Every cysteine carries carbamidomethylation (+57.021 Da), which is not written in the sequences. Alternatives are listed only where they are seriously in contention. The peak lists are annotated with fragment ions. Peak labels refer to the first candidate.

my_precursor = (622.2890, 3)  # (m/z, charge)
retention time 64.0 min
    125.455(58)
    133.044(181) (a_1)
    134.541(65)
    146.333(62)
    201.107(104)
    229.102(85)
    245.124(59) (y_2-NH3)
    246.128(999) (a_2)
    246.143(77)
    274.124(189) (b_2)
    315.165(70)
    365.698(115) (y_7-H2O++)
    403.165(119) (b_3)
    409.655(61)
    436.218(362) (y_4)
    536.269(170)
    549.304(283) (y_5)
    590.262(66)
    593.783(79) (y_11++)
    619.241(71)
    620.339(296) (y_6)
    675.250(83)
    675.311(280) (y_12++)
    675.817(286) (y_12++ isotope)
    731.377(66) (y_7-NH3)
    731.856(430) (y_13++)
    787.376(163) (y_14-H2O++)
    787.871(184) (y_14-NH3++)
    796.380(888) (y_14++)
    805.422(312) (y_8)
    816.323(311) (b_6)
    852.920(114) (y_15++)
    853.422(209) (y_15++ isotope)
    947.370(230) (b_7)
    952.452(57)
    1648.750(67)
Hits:
#1 CLEIYDMIGQAISSSR with a sodium ion in place of a proton (+21.982 Da) (unlocalised), probability 90%
Precursor neutral mass: 1863.845 Da

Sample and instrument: Digest: trypsin. Run on Orbitrap Exploris 480, fragmented with HCD.